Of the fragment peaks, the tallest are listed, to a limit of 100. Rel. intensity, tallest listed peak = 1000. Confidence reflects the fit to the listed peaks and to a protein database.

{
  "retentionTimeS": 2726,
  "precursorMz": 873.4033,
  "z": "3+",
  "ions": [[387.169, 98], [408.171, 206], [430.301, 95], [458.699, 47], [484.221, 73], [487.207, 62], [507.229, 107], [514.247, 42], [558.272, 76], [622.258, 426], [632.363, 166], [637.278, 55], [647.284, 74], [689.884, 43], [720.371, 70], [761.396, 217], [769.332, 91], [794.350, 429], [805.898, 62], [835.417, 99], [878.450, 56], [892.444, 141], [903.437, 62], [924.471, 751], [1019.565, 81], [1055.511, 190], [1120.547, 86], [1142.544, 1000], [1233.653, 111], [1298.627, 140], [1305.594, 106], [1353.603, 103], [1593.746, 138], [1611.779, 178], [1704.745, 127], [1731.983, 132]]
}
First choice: (-17.03)-QQFPYM(+15.99)VDPNTGVSMYESDGIIK
Confidence: very high, 99%
Modifications: cyclisation to pyroglutamate on the N-terminus and oxidation on M6 | Precursor mass error: +6.3 ppm | Share of listed intensity explained: 56% | Neutral mass: 2617.188 Da
Fragment ions: 430.301 [y4], 632.363 [y6], 924.471 [y8], 1055.511 [y9], 1142.544 [y10], 1298.627 [y12], 805.898 [y15²⁺], 387.169 [b3], 484.221 [b4], 647.284 [b5], 1593.746 [y15-NH3], 507.229 [int PYM(+15.99)V], 622.258 [int PYM(+15.99)VD]

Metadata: The biological material was derived from Arabidopsis thaliana. The sample: strain: Col-0; time: 2.5 weeks growth; medium: soil, 16 hour photoperiod. Proteins were digested with trypsin. Instrument of acquisition: Q Exactive.